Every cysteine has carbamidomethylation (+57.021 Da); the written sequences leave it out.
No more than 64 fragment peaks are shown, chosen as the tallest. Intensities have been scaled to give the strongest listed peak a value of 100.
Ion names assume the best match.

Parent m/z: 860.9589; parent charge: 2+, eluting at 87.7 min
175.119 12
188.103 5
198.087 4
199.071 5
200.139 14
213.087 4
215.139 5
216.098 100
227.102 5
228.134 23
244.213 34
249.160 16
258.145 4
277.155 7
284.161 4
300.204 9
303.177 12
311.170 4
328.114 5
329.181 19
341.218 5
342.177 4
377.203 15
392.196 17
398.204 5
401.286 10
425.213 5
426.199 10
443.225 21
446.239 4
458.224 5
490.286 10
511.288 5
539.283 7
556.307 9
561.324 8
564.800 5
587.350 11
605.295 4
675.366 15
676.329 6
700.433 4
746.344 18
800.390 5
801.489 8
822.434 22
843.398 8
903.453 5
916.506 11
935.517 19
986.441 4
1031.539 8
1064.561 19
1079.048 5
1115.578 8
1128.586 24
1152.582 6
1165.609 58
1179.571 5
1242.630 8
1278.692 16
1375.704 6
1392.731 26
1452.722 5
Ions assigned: 188.103 -> a2+, 198.087 -> b2-H2O+, 199.071 -> b2-NH3+, 200.139 -> internal NI-CO, 215.139 -> internal IT, 216.098 -> b2+, 228.134 -> internal NI, 258.145 -> y2-H2O+, 311.170 -> b3-H2O+, 329.181 -> b3+, 341.218 -> internal INI, 342.177 -> internal NIN, 377.203 -> y3+, 425.213 -> b4-H2O+, 426.199 -> b4-NH3+, 443.225 -> b4+, 446.239 -> internal LFNA, 458.224 -> internal NITE, 490.286 -> y4+, 539.283 -> b5-NH3+, 556.307 -> b5+, 561.324 -> y5+, 675.366 -> y6+, 822.434 -> y7+, 935.517 -> y8+, 1064.561 -> y9+, 1165.609 -> y10+, 1278.692 -> y11+, 1375.704 -> y12-NH3+, 1392.731 -> y12+
Best match: TNINITELFNAITEK 99%
Modified residues: none
Mass error: -0.6 ppm
Explained intensity: 60%
Observed mass: 1719.903 Da

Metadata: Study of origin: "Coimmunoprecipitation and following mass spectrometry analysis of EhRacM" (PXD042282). The sample analysed here came from Entamoeba histolytica HM-1:IMSS. The sample: strain: HM-1:IMSS; material: trophozoites; genotype: empty vector (pEhEx-HA mock); treatment: DSP crosslinking; medium: BIS medium; extract: anti-HA co-immunoprecipitation eluate. Digestion protease: trypsin. The mass spectrometer used for acquisition was Orbitrap Fusion Lumos.